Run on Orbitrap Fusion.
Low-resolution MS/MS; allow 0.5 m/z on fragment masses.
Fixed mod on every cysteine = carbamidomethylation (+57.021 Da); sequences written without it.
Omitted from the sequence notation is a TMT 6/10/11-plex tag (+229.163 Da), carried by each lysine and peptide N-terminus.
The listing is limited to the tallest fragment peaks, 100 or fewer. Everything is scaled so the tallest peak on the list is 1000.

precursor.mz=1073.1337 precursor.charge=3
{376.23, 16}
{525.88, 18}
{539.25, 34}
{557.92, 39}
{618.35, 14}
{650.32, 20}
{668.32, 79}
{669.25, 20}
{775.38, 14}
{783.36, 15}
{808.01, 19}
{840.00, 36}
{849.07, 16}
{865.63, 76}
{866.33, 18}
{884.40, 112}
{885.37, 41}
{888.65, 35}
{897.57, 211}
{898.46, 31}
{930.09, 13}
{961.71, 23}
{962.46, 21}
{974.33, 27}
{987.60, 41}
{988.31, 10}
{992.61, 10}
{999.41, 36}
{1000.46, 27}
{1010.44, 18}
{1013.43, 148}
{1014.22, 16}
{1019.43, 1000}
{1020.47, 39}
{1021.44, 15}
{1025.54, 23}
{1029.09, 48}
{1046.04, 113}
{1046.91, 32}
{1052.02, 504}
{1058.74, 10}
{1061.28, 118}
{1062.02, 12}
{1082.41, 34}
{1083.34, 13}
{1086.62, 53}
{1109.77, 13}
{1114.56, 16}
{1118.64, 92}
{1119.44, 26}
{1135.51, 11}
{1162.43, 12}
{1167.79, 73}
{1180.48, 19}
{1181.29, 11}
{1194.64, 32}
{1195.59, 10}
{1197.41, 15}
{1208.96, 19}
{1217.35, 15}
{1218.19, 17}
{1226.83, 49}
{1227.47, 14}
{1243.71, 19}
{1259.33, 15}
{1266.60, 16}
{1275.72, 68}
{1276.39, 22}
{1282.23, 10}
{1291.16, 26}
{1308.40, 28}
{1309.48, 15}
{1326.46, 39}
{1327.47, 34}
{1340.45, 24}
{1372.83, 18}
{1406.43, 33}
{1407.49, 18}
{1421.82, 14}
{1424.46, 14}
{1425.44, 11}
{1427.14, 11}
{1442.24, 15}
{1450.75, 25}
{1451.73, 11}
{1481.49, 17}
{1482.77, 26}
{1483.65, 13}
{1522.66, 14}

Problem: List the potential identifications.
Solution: {"GLM[Oxidation]AGGRPEGQYSEDEDT[Phospho]DTDEYK": "near certain"}

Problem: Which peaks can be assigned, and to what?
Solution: 539.25 = y(2), 557.92 = b(9)++, 668.32 = y(3), 669.25 = y(3) iso1, 840.00 = b(14)++, 884.40 = y(5), 885.37 = y(5) iso1, 897.57 = b(15)++, 999.41 = y(6), 1000.46 = y(6) iso1, 1019.43 = b(17)++, 1052.02 = y(15)++, 1061.28 = b(18)-H3PO4++, 1082.41 = y(7)-H3PO4, 1083.34 = y(7)-H3PO4 iso1, 1118.64 = b(19)-H3PO4++, 1194.64 = y(18)-H3PO4++, 1275.72 = b(21)++, 1291.16 = b(22)-H3PO4++, 1326.46 = y(9)-H3PO4, 1327.47 = y(9)-H3PO4 iso1, 1406.43 = y(9)-H2O, 1407.49 = y(9)-H2O iso1